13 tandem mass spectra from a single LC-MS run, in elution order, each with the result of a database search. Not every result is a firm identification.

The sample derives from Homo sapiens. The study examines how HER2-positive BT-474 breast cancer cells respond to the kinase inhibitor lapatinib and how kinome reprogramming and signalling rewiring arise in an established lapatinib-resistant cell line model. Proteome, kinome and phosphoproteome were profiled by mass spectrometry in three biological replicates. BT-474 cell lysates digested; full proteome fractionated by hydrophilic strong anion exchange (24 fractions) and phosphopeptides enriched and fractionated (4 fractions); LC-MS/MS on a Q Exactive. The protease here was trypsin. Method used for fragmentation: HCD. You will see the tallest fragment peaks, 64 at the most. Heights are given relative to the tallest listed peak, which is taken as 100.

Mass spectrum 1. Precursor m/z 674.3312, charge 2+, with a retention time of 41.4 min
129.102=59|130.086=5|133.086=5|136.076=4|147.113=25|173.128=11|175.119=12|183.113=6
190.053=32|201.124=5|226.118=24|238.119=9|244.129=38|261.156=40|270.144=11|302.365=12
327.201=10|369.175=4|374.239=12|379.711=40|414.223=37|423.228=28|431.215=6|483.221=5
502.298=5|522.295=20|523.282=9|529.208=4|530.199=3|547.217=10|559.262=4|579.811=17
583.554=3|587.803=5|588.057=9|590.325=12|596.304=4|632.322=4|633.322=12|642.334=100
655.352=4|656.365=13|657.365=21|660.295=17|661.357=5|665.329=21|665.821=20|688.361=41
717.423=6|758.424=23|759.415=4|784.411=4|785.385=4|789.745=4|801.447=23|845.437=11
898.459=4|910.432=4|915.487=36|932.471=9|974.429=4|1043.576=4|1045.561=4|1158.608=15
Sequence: [Acetyl]-M[Oxidation]DKNIGEQLNK (near certain, 99%)
Modified residues: acetylation on the N-terminus and oxidation on M1
Molecular formula: C55H94N16O21S
Species: Homo sapiens
Marked peaks: 642.334 = precursor-CH4SO²⁺, 129.102 = y1-H2O, 688.361 = y6, 261.156 = y2, 244.129 = y2-NH3, 915.487 = y8, 190.053 = b1, 147.113 = y1, 801.447 = y7, 665.329 = precursor-H2O²⁺, 522.295 = y9²⁺, 665.821 = precursor-NH3²⁺, 660.295 = b5, 579.811 = y10²⁺, 1158.608 = y10, 374.239 = y3, 547.217 = b4, 483.221 = b4-CH4SO, 130.086 = y1-NH3, 502.298 = y4, 596.304 = b5-CH4SO, 898.459 = y8-NH3, 1043.576 = y9, 974.429 = b8, 784.411 = y7-NH3, 369.175 = b3-CH4SO, 529.208 = b4-H2O

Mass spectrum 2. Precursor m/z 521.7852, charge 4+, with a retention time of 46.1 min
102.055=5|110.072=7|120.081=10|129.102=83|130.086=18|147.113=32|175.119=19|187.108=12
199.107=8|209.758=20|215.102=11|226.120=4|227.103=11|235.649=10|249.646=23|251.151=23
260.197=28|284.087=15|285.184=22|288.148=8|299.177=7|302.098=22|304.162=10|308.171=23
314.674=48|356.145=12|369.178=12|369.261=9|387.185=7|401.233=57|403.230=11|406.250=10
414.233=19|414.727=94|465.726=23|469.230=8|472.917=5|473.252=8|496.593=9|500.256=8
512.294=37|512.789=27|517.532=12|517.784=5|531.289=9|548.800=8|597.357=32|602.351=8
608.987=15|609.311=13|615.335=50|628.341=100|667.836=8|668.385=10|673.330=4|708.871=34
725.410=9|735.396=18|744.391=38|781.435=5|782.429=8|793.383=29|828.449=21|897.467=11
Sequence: MRIPVAGGDKAASSKPEEIK (near certain, 99%)
Modified residues: none
Molecular formula: C89H154N26O29S
Species: Homo sapiens
Marked peaks: 129.102 = y1-H2O, 401.233 = b3, 615.335 = y5, 744.391 = y15²⁺, 708.871 = y14²⁺, 147.113 = y1, 597.357 = b5, 260.197 = y2, 308.171 = y5²⁺, 249.646 = b4²⁺, 130.086 = y1-NH3, 735.396 = b15²⁺, 608.987 = b18³⁺, 356.145 = int PEE, 517.532 = precursor-NH3⁴⁺, 897.467 = b9, 668.385 = b6, 496.593 = y15³⁺, 725.410 = b7, 469.230 = int PEEI, 548.800 = b11²⁺, 473.252 = y14³⁺ iso1, 288.148 = b2, 782.429 = b8, 299.177 = b5²⁺, 472.917 = y14³⁺, 102.055 = immonium E, 517.784 = precursor-NH3⁴⁺ iso1

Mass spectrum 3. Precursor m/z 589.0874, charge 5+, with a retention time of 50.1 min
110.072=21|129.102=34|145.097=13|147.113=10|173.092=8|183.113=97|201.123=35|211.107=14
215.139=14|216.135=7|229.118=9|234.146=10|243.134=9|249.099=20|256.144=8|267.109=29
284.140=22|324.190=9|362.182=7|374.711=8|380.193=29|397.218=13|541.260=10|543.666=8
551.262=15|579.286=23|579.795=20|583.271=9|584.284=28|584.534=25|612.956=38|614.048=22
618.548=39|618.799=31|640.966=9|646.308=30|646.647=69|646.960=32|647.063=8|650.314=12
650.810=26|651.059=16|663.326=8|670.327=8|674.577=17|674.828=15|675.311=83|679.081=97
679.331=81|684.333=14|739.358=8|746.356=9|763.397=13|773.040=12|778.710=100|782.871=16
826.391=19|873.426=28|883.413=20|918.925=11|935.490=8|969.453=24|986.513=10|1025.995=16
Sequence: EVLEHPWITANSSKPSNC[Carbamidomethyl]QNKESASK (near certain, 99%)
Modified residues: carbamidomethylation on C18
Molecular formula: C124H197N37O44S
Species: Homo sapiens
Marked peaks: 778.710 = y21³⁺, 675.311 = y12²⁺, 612.956 = y17³⁺, 201.123 = a2, 129.102 = y1-H2O, 380.193 = int LEH, 267.109 = int EH, 873.426 = b7-H2O, 969.453 = y18²⁺, 284.140 = int PW, 110.072 = immonium H, 883.413 = y16²⁺, 579.795 = b10-H2O²⁺, 249.099 = int EH-H2O, 826.391 = y15²⁺, 1025.995 = b18²⁺, 782.871 = y14²⁺, 551.262 = y15³⁺, 215.139 = int IT, 211.107 = b2-H2O, 684.333 = b18³⁺, 763.397 = y7, 145.097 = int TA-CO, 918.925 = y17²⁺, 234.146 = y2, 986.513 = b8-H2O, 147.113 = y1, 243.134 = int LE, 324.190 = b3-H2O, 746.356 = y20³⁺, 229.118 = b2, 583.271 = y10²⁺, 739.358 = y13²⁺, 256.144 = int PW-CO, 173.092 = int TA, 362.182 = int LEH-H2O, 216.135 = y2-H2O

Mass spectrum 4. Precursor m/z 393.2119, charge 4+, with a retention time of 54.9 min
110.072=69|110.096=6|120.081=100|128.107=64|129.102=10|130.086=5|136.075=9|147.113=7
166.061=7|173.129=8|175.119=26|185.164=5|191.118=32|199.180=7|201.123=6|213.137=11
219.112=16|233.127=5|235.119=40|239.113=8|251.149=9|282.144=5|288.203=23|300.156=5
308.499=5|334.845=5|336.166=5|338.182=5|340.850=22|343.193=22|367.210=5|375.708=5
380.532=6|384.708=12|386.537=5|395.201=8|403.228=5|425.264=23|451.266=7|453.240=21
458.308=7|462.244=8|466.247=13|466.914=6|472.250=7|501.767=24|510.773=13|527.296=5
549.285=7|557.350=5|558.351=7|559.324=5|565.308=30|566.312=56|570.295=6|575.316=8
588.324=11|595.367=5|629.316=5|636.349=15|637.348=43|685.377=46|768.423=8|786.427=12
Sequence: [Acetyl]-LGSLHPHTPYHIR (near certain, 99%)
Modified residues: acetylation on the N-terminus
Molecular formula: C72H108N22O18
Species: Homo sapiens
Marked peaks: 110.072 = immonium H, 128.107 = a1, 685.377 = y5, 235.119 = int HP, 175.119 = y1, 501.767 = y8-H2O²⁺, 425.264 = y3, 288.203 = y2, 343.193 = y5²⁺, 340.850 = y8³⁺, 453.240 = y11³⁺, 510.773 = y8²⁺, 786.427 = y6, 384.708 = y6-H2O²⁺, 213.137 = y3²⁺, 588.324 = y4, 251.149 = int LH, 136.075 = immonium Y, 462.244 = y7²⁺, 239.113 = int HT, 768.423 = y6-H2O, 395.201 = int GSLH, 173.129 = int SL-CO, 472.250 = y12³⁺, 570.295 = y9-H2O²⁺, 201.123 = int SL, 386.537 = y9³⁺, 336.166 = int PHT, 282.144 = b3-H2O, 300.156 = b3, 308.499 = y7³⁺, 338.182 = int SLH

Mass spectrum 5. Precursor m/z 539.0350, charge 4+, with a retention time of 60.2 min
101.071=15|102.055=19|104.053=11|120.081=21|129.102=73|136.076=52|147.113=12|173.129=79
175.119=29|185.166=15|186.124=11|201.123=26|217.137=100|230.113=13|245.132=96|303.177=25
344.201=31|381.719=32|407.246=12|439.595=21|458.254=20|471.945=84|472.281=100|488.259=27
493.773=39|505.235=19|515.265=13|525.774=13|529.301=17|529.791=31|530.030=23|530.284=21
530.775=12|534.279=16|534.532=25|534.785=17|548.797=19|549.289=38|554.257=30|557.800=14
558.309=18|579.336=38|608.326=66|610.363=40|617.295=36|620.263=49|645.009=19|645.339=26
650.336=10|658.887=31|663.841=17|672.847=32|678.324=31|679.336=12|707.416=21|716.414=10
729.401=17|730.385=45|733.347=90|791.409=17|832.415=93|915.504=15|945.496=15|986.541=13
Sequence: QQKFYLETQAGKLEAQNR picked at isotope +1 (very likely, 90%)
Modified residues: none
Molecular formula: C94H150N28O30
Species: Homo sapiens
Marked peaks: 608.326 = y11²⁺, 136.076 = immonium Y, 730.385 = y6, 493.773 = y9²⁺, 549.289 = y10-NH3²⁺, 617.295 = y5, 672.847 = y12²⁺, 678.324 = b5-NH3, 175.119 = y1, 488.259 = y4, 534.532 = precursor-NH3⁴⁺, 120.081 = immonium F, 458.254 = y8²⁺, 102.055 = immonium E, 548.797 = y10-H2O²⁺, 534.785 = precursor-NH3⁴⁺ iso1, 663.841 = y12-H2O²⁺, 791.409 = b6-NH3, 729.401 = y13²⁺, 534.279 = precursor-H2O⁴⁺, 101.071 = a1, 915.504 = y8, 557.800 = y10²⁺, 515.265 = b4-NH3, 986.541 = y9

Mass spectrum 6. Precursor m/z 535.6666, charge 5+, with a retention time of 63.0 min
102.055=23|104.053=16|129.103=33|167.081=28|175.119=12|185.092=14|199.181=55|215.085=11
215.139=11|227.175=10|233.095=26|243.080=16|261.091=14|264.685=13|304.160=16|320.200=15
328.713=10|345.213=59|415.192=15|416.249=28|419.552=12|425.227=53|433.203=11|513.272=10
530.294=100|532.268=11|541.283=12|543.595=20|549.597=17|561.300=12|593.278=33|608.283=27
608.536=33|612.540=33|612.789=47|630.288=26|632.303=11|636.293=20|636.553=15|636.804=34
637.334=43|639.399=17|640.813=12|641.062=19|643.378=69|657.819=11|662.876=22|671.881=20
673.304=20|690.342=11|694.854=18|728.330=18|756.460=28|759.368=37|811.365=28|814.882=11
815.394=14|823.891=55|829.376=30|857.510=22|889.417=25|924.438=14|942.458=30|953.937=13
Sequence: LIRQQQEMEEDQRWLEKEER picked at isotope +1 (very likely, 90%)
Modified residues: none
Molecular formula: C112H181N35O39S
Species: Homo sapiens
Marked peaks: 199.181 = a2, 823.891 = y12²⁺, 425.227 = y9³⁺, 637.334 = y9²⁺, 759.368 = y11²⁺, 593.278 = y13³⁺, 889.417 = y13²⁺, 102.055 = immonium E, 673.304 = y5-NH3, 636.293 = y14³⁺, 694.854 = y10²⁺, 639.399 = b5, 549.597 = y12³⁺, 104.053 = immonium M, 304.160 = y2, 320.200 = b5²⁺, 415.192 = y3-H2O, 953.937 = y14²⁺, 541.283 = int RQQQ, 561.300 = y4, 175.119 = y1, 690.342 = y5, 433.203 = y3, 814.882 = y12-H2O²⁺, 227.175 = b2

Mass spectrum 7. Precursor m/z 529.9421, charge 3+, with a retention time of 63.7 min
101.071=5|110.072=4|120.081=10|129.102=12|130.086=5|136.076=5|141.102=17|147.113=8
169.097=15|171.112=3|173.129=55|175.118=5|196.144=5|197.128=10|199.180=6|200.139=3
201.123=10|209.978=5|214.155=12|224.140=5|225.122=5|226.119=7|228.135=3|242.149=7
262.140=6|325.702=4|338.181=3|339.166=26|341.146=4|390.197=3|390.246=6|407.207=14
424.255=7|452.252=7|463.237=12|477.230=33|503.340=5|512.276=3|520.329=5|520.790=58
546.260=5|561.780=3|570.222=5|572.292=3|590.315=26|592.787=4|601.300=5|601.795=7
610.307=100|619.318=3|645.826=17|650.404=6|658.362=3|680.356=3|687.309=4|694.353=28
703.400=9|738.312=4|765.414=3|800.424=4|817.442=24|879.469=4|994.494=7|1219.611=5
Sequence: SLPAPQDNDFLSRK (near certain, 99%)
Modified residues: none
Molecular formula: C69H110N20O23
Species: Homo sapiens
Marked peaks: 610.307 = y10²⁺, 173.129 = a2, 694.353 = y12²⁺, 141.102 = int PA-CO, 645.826 = y11²⁺, 169.097 = int PA, 129.102 = y1-H2O, 463.237 = y12³⁺, 201.123 = b2, 120.081 = immonium F, 147.113 = y1, 994.494 = y8, 226.119 = int PQ, 601.795 = y10-NH3²⁺, 650.404 = y5, 390.246 = y3, 1219.611 = y10, 101.071 = immonium Q, 601.300 = y10-H2O²⁺, 130.086 = y1-NH3, 341.146 = int PQD, 879.469 = y7, 325.702 = y5²⁺, 561.780 = y9²⁺

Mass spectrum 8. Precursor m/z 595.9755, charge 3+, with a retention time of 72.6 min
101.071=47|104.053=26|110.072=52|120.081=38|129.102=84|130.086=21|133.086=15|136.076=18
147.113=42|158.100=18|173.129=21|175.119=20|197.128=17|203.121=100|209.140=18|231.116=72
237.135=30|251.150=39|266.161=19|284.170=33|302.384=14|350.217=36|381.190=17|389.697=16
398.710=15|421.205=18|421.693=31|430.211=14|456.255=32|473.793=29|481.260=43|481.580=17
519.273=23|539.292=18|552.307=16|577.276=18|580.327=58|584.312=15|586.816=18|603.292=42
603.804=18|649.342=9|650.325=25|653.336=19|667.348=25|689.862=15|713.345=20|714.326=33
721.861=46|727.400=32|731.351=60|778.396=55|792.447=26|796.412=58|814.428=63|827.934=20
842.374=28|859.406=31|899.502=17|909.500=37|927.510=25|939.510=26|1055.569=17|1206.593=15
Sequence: MVIHVFSLQQM[Oxidation]TAHK (near certain, 99%)
Modified residues: oxidation on M11
Molecular formula: C79H128N22O21S2
Species: Homo sapiens
Marked peaks: 203.121 = a2, 129.102 = y1-H2O, 231.116 = b2, 814.428 = b7, 731.351 = y6, 796.412 = b7-H2O, 580.327 = b5, 778.396 = y13²⁺, 110.072 = immonium H, 101.071 = immonium Q, 721.861 = y12²⁺, 481.260 = b4, 603.292 = y5, 147.113 = y1, 251.150 = int IH, 120.081 = immonium F, 909.500 = b8-H2O, 350.217 = int VIH, 714.326 = y6-NH3, 284.170 = y2, 456.255 = y4, 727.400 = b6, 859.406 = y7, 421.693 = y7-NH3²⁺, 237.135 = int HV, 842.374 = y7-NH3, 104.053 = immonium M, 667.348 = y6-CH4SO, 927.510 = b8, 519.273 = y13³⁺, 130.086 = y1-NH3, 713.345 = y6-H2O, 827.934 = y14²⁺, 266.161 = y2-H2O, 653.336 = y11²⁺, 539.292 = y5-CH4SO, 421.205 = y7-H2O²⁺, 603.804 = y10²⁺, 209.140 = int HV-CO, 1055.569 = b9, 481.580 = y12³⁺, 398.710 = b7-H2O²⁺, 689.862 = y12-CH4SO²⁺, 1206.593 = y10, 430.211 = y7²⁺

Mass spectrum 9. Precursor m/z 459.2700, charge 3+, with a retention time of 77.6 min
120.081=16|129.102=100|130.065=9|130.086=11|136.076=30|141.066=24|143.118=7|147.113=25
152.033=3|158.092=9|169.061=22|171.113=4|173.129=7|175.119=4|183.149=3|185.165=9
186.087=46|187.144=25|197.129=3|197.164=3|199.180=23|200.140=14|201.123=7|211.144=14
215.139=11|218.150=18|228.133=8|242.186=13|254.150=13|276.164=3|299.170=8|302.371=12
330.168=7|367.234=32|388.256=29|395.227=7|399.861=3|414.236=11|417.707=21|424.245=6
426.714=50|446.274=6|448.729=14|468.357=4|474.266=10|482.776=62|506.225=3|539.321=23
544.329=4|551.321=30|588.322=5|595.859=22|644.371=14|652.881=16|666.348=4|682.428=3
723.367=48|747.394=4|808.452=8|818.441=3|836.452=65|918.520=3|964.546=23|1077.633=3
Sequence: ANLIKLGDYGLAK (near certain, 99%)
Modified residues: none
Molecular formula: C63H106N16O18
Species: Homo sapiens
Marked peaks: 129.102 = y1-H2O, 836.452 = y8, 482.776 = y9²⁺, 723.367 = y7, 186.087 = b2, 136.076 = immonium Y, 551.321 = y5, 388.256 = y4, 147.113 = y1, 539.321 = y10²⁺, 964.546 = y9, 595.859 = y11²⁺, 169.061 = b2-NH3, 218.150 = y2, 652.881 = y12²⁺, 200.140 = y2-H2O, 644.371 = y12-NH3²⁺, 242.186 = int IK, 414.236 = int KLGD, 130.086 = y1-NH3, 474.266 = y9-NH3²⁺, 158.092 = a2, 808.452 = b8-NH3, 299.170 = b3, 228.133 = int NL, 143.118 = int LG-CO, 201.123 = y2-NH3, 395.227 = b4-NH3, 171.113 = int LG, 468.357 = int LIKL, 666.348 = y6, 818.441 = y8-H2O, 1077.633 = y10, 276.164 = y5²⁺

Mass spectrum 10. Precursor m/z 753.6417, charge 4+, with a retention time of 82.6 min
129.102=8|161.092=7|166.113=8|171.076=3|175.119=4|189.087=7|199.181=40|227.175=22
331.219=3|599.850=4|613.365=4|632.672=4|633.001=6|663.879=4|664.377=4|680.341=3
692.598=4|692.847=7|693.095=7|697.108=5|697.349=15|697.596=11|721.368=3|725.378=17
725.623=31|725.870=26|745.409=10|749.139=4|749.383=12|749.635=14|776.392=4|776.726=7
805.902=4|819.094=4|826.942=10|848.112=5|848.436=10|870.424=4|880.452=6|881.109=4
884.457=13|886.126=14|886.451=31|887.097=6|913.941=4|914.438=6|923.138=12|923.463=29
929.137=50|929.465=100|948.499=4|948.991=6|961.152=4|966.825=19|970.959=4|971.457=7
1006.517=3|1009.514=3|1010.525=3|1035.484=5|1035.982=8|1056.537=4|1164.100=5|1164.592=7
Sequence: ILENSKSQTDKDYYQLQAILEAERR (near certain, 99%)
Modified residues: none
Molecular formula: C130H211N37O45
Species: Homo sapiens
Marked peaks: 929.465 = y23³⁺ iso1, 929.137 = y23³⁺, 199.181 = a2, 227.175 = b2, 966.825 = y24³⁺, 886.126 = y22³⁺, 749.635 = precursor-NH3⁴⁺ iso1, 884.457 = y14²⁺, 749.383 = precursor-NH3⁴⁺, 826.942 = y13²⁺, 745.409 = y12²⁺, 166.113 = y2²⁺, 1164.592 = y19²⁺ iso1, 776.726 = y19³⁺ iso1, 633.001 = y15³⁺ iso1, 848.112 = y21³⁺, 1164.100 = y19²⁺, 749.139 = precursor-H2O⁴⁺, 664.377 = y11²⁺ iso1, 632.672 = y15³⁺, 663.879 = y11²⁺, 175.119 = y1, 776.392 = y19³⁺, 599.850 = y10²⁺, 819.094 = y20³⁺, 948.499 = y15²⁺, 1056.537 = y17²⁺, 331.219 = y2, 680.341 = b12²⁺

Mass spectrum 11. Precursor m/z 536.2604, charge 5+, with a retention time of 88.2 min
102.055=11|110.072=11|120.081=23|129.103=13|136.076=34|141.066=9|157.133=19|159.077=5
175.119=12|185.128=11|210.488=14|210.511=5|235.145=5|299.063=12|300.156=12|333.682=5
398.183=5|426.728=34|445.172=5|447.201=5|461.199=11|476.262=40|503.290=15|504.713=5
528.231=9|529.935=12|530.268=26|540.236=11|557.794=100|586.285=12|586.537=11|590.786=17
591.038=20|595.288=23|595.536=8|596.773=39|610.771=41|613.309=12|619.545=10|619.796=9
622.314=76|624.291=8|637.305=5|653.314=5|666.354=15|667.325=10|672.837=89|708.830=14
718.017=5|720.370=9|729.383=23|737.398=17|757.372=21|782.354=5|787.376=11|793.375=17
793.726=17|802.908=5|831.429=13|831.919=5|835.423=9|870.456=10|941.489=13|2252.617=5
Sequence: IADPEHDHTGFLTEYVATRWYR (near certain, 99%)
Modified residues: none
Molecular formula: C122H173N33O36
Species: Homo sapiens
Marked peaks: 557.794 = y8²⁺, 672.837 = y10²⁺, 622.314 = y9²⁺, 610.771 = b11²⁺, 476.262 = y7²⁺, 426.728 = y6²⁺, 136.076 = immonium Y, 120.081 = immonium F, 729.383 = y11²⁺, 157.133 = a2, 793.375 = y19³⁺, 708.830 = b13-H2O²⁺, 831.429 = y13²⁺, 175.119 = y1, 613.309 = y9-H2O²⁺, 300.156 = b3, 185.128 = b2, 102.055 = immonium E, 110.072 = immonium H, 835.423 = y6-NH3, 141.066 = int TG-H2O, 528.231 = b10-H2O²⁺, 720.370 = y11-H2O²⁺, 782.354 = b14²⁺, 802.908 = y12²⁺, 718.017 = y17³⁺, 159.077 = int TG

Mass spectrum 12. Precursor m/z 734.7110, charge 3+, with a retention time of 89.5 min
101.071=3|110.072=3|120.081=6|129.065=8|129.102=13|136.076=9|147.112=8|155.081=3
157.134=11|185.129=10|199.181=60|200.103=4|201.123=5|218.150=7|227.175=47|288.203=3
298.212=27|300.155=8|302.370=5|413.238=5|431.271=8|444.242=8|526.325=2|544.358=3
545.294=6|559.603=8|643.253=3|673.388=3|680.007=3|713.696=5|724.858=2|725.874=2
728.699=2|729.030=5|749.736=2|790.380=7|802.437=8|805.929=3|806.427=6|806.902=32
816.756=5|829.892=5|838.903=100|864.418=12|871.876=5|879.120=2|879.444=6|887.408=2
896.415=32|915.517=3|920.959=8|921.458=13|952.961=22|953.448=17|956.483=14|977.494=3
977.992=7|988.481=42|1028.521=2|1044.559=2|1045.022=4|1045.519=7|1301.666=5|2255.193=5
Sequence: LLALDPMM[Oxidation]EQEIEEIRQK (very likely, 95%)
Modified residues: oxidation on M8
Molecular formula: C94H160N24O32S2
Species: Homo sapiens
Marked peaks: 838.903 = y13²⁺, 199.181 = a2, 227.175 = b2, 988.481 = y16²⁺, 896.415 = y14²⁺, 806.902 = y13-CH4SO²⁺, 298.212 = b3, 952.961 = y15²⁺, 956.483 = y16-CH4SO²⁺, 921.458 = y15-CH4SO²⁺ iso1, 129.102 = y1-H2O, 864.418 = y14-CH4SO²⁺, 157.134 = int LA-CO, 185.129 = int LA, 920.959 = y15-CH4SO²⁺, 147.112 = y1, 802.437 = y6, 431.271 = y3, 300.155 = int ALD, 790.380 = y12²⁺, 1045.519 = y17²⁺ iso1, 829.892 = y13-H2O²⁺, 413.238 = int LALD, 729.030 = precursor-NH3³⁺, 1301.666 = y10, 1045.022 = y17²⁺, 673.388 = y5, 915.517 = y7, 544.358 = y4, 101.071 = immonium Q, 1044.559 = y8, 887.408 = y14-H2O²⁺, 728.699 = precursor-H2O³⁺, 1028.521 = b17²⁺, 724.858 = y11²⁺, 526.325 = b5

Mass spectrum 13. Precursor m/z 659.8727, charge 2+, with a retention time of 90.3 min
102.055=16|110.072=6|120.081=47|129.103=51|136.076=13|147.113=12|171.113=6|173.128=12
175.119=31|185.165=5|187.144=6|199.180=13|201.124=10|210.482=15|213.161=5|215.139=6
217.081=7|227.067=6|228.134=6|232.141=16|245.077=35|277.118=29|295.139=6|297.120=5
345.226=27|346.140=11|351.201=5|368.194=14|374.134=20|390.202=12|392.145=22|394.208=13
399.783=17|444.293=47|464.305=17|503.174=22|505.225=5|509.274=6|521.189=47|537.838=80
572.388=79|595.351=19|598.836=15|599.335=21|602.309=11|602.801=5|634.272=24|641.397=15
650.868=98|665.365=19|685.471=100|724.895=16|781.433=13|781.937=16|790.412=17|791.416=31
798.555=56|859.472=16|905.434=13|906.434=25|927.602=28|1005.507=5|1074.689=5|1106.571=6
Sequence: EDFEIIKVIGR (toss-up, 50%) / EDFEILKVIGR (toss-up, 50%)
I/L variants: identical fragment masses.
Marked peaks, taking the likeliest candidate: 685.471 = y6, 650.868 = precursor-H2O²⁺, 537.838 = y9²⁺, 572.388 = y5, 798.555 = y7, 521.189 = b4, 120.081 = immonium F, 444.293 = y4, 245.077 = b2, 175.119 = y1, 277.118 = int FE, 927.602 = y8, 345.226 = y3, 634.272 = b5, 392.145 = b3, 503.174 = b4-H2O, 374.134 = b3-H2O, 595.351 = y10²⁺, 464.305 = y8²⁺, 399.783 = y7²⁺, 102.055 = a1, 232.141 = y2, 390.202 = int FEI, 217.081 = a2, 171.113 = int IG, 227.067 = b2-H2O, 185.165 = int VI-CO, 213.161 = int VI